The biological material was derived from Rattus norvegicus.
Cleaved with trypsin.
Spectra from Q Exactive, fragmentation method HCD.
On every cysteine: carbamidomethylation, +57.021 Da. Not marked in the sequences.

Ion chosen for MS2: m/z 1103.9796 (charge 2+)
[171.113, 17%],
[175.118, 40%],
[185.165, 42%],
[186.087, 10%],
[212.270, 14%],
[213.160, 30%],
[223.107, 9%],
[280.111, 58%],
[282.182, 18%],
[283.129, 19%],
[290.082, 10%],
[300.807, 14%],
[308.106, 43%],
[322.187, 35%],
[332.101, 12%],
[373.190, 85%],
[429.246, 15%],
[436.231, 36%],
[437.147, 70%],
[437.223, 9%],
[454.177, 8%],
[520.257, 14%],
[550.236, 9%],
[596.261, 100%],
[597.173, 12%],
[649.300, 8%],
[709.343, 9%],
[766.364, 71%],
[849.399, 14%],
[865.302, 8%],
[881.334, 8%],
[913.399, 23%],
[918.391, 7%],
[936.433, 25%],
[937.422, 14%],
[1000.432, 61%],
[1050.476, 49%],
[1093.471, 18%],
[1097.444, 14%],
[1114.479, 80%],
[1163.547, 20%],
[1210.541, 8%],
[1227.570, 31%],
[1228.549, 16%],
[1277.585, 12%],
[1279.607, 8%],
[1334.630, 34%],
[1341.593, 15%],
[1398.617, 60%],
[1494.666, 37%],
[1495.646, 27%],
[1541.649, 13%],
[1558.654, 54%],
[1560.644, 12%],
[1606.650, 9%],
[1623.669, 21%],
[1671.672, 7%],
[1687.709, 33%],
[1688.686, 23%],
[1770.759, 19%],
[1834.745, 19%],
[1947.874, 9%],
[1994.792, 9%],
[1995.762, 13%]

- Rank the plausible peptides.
  1. LVCFECGNLNSM(ox)GICNFR	99%

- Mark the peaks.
  internal GI (171.113); y1 (175.118); a2 (185.165); b2 (213.160); internal CF-CO (280.111); internal EC (290.082); internal CF (308.106); y2 (322.187); internal CGN (332.101); b3 (373.190); y3 (436.231); internal CFE (437.147); b4 (520.257); y4 (596.261); b5 (649.300); y5 (709.343); y6 (766.364); y7-CH4SO (849.399); y7 (913.399); y8-CH4SO (936.433); y8 (1000.432); y9-CH4SO (1050.476); b9 (1093.471); y9-NH3 (1097.444); y9 (1114.479); y10-NH3 (1210.541); y12-CH4SO (1334.630); y11 (1341.593); y12 (1398.617); y13 (1558.654); y14 (1687.709); y15-CH4SO (1770.759); y16 (1994.792)

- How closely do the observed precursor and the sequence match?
  Taking 1103.9787 as the calculated m/z, the error equals +0.8 ppm.